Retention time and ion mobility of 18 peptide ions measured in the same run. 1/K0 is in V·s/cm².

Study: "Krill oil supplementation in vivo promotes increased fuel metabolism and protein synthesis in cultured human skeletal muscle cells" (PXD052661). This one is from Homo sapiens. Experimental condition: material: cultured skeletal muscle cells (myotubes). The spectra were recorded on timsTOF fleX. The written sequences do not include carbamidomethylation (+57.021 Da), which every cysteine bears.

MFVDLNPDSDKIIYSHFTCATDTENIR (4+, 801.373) RT 40.4 min; 1/K0 = 0.923
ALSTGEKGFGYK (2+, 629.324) RT 12.7 min; 1/K0 = 0.872
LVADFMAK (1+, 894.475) RT 24.1 min; 1/K0 = 1.262
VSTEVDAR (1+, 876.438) RT 8.2 min; 1/K0 = 1.240
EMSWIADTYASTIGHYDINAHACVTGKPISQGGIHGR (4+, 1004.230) RT 36.7 min; 1/K0 = 1.057
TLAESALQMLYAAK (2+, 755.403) RT 46.7 min; 1/K0 = 0.953
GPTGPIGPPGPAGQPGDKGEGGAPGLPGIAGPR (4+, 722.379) RT 30.2 min; 1/K0 = 0.935
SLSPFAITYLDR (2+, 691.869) RT 41.6 min; 1/K0 = 0.898
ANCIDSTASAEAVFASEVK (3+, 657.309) RT 33.3 min; 1/K0 = 0.861
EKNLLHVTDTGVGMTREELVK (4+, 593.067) RT 24.7 min; 1/K0 = 0.863
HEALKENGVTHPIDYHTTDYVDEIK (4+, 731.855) RT 22.3 min; 1/K0 = 0.911
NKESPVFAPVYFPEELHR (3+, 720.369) RT 33.2 min; 1/K0 = 0.870
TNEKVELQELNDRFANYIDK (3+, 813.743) RT 32.2 min; 1/K0 = 0.879
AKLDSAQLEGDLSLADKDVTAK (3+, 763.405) RT 29.0 min; 1/K0 = 0.920
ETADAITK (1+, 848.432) RT 8.0 min; 1/K0 = 1.207
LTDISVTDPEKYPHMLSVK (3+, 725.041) RT 30.2 min; 1/K0 = 0.895
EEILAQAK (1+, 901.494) RT 12.5 min; 1/K0 = 1.254
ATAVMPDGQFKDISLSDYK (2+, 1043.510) RT 31.6 min; 1/K0 = 1.078